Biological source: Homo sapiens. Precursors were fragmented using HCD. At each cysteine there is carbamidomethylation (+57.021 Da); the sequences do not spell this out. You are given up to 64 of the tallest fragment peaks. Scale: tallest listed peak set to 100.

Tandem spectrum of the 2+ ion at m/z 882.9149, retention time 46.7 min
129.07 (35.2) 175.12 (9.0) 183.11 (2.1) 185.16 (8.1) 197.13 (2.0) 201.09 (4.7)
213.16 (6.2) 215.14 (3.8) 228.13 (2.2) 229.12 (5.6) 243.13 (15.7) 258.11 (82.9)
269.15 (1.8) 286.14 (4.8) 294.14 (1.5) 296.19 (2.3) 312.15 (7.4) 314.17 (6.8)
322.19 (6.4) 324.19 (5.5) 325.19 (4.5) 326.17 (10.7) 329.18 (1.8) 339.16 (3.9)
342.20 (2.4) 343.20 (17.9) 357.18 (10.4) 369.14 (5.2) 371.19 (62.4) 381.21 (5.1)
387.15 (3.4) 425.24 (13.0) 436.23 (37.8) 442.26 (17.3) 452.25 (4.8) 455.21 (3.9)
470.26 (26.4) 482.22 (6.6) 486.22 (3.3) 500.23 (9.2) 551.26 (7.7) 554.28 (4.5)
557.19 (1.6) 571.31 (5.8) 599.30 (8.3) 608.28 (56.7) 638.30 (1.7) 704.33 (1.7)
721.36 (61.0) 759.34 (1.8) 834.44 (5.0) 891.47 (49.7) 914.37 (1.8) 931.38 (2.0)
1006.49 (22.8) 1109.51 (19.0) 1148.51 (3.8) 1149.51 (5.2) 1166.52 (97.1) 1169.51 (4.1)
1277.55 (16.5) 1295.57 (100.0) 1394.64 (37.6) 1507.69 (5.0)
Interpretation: AELVGECDGILGDNFR
Est. probability: 0.75
Neutral mass: 1763.815 Da
Peak identities:
* 175.12 = y1
* 322.19 = y2
* 436.23 = y3
* 551.26 = y4
* 608.28 = y5
* 721.36 = y6
* 834.44 = y7
* 891.47 = y8
* 1006.49 = y9
* 1166.52 = y10
* 1295.57 = y11
* 201.09 = b2
* 314.17 = b3
* 470.26 = b5
* 599.30 = b6
* 759.34 = b7
* 931.38 = b9
* 704.33 = y6-NH3
* 1148.51 = y10-H2O
* 1277.55 = y11-H2O
* 452.25 = b5-H2O
* 442.26 = a5
* 571.31 = a6
* 185.16 = int LV-CO
* 213.16 = int LV
* 215.14 = int EL-CO
* 243.13 = int EL
* 286.14 = int VGE
* 324.19 = int ELV-H2O
* 342.20 = int ELV
* 1149.51 = y10-H2O isotope